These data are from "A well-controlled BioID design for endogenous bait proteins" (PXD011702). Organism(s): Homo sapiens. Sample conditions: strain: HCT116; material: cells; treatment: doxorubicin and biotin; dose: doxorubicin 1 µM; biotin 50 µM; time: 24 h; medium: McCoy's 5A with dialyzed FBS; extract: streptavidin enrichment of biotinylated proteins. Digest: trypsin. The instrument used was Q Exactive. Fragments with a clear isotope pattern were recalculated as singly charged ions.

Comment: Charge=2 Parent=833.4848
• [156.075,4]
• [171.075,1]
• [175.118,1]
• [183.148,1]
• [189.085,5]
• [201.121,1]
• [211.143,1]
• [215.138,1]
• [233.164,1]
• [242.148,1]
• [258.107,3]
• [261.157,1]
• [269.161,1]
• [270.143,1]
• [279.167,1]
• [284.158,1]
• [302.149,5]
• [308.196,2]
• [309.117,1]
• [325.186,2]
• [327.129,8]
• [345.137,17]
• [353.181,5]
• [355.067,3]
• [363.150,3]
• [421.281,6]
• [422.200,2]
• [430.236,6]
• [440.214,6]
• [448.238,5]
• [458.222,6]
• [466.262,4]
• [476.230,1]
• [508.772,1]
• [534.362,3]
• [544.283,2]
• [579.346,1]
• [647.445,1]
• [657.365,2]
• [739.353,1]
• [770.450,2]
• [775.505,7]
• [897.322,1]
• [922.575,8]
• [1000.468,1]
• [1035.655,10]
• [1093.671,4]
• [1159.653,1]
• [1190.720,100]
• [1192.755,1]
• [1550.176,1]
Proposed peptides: {"TSSSIPPIILLQFLH": "99%"}
Modifications: none; Chemical formula: C79H128N18O21; Theoretical neutral mass: 1664.9501 Da; Share of listed intensity explained: 66%; Taxon: Homo sapiens; Precursor neutral mass: 1664.955 Da
Assignments: y1 +H = 156.08 | y2 +L = 269.16 | y4 +QF = 544.28 | y5 +L = 657.37 | y6 +L = 770.45 | y9 +PII = 1093.67 | y10 +P = 1190.72 | b2 +TS = 189.09 | b4 +SS = 363.15 | b5 +I = 476.23 | b2-H2O = 171.08 | b3-H2O = 258.11 | b4-H2O = 345.14 | b5-H2O = 458.22 | a5 = 448.24 | int. IP-CO = 183.15 | int. SI = 201.12 | int. IP = 211.14 | int. FL-CO = 233.16 | int. LQ = 242.15 | int. FL = 261.16 | int. IPP = 308.20 | int. PPIIL = 534.36 | int. PPIILL = 647.45